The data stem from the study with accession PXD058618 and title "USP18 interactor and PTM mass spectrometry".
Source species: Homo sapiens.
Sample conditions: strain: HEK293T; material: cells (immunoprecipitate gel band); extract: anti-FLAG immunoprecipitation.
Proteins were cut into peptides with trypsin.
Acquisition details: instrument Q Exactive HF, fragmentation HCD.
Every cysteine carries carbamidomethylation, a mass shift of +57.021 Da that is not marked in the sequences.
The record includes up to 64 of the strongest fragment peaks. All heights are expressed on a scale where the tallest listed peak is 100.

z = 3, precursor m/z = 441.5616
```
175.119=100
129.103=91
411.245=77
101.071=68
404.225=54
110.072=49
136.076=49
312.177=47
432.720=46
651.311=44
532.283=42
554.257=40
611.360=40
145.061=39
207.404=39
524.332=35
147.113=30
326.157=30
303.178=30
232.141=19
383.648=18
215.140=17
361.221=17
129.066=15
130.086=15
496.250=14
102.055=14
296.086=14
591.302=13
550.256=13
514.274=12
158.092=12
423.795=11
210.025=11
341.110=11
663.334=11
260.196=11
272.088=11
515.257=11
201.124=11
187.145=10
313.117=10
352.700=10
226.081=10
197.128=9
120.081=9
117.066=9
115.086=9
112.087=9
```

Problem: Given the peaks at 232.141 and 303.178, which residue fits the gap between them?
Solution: Gap of 71.037 observed, consistent with residue mass 71.037 for alanine (A).

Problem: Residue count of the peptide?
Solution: Its length is 11 residues.

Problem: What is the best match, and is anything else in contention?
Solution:
1) KYEELQQTAGR (prob. 0.99)

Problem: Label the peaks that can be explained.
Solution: 101.071 [Q immonium], 102.055 [E immonium], 112.087 [R-NH3 immonium], 136.076 [Y immonium], 158.092 [y1-NH3], 175.119 [y1], 232.141 [y2], 303.178 [y3], 404.225 [y4], 514.274 [y5-H2O], 515.257 [y5-NH3], 532.283 [y5], 550.256 [b4], 663.334 [b5]

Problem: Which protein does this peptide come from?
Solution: Keratin, type II cytoskeletal 5 (KRT5, P13647), residues 364 to 374.

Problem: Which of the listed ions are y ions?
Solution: y1, y2, y3, y4 and y5.

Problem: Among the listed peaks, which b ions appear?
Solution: b4 and b5.